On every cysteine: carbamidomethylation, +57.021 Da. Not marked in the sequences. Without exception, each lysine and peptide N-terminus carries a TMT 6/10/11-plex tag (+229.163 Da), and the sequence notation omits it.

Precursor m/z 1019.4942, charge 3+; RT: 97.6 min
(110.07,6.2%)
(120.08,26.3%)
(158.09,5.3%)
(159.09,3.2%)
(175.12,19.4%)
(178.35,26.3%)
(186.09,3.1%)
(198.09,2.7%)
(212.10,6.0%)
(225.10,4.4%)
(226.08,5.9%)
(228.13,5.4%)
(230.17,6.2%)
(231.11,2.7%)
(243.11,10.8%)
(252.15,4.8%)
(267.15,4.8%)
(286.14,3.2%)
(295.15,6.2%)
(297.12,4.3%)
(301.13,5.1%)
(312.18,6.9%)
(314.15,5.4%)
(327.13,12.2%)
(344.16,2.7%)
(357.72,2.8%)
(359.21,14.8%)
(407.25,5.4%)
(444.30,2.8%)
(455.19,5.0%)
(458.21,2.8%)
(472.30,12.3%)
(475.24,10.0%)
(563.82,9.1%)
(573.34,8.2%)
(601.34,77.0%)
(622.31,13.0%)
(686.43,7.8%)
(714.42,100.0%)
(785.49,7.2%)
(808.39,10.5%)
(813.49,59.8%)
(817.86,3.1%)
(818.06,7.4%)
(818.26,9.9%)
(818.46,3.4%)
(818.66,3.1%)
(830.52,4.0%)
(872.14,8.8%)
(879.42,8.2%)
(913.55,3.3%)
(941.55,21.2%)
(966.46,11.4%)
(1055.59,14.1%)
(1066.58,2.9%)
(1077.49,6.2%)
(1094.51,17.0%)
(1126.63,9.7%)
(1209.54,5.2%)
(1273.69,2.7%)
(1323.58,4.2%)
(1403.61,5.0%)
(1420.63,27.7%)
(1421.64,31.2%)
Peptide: ELELVQNAFFTDPNDQSAWFYHR
How sure: 0.99
Mass error: -1.9 ppm
Identified fragments:
110.07,immonium H
120.08,immonium F
158.09,y1-NH3
159.09,immonium W
175.12,y1
186.09,internal NA
212.10,internal PN
228.13,internal VQ
230.17,tag ion
243.11,internal QN
295.15,y2-NH3
301.13,internal YH
312.18,y2
314.15,internal QNA
327.13,internal DPN
359.21,b1
444.30,a2
455.19,internal PNDQ
458.21,y3-NH3
472.30,b2
475.24,y3
573.34,a3
601.34,b3
622.31,y4
686.43,a4
714.42,b4
785.49,a5
808.39,y5
813.49,b5
879.42,y6
913.55,a6
941.55,b6
966.46,y7
1055.59,b7
1077.49,y8-NH3
1094.51,y8
1126.63,b8
1209.54,y9
1273.69,b9
1323.58,y10
1403.61,y11-NH3
1420.63,y11
1421.64,y11 iso1

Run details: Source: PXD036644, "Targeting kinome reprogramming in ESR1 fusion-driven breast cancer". Species in the dataset: Homo sapiens and Mus musculus. Sample details: material: patient-derived xenograft tumor; clinical group: ER-positive breast cancer; fraction: 05. Proteolysis was carried out with trypsin. Instrument: LTQ Orbitrap (fragmentation by HCD).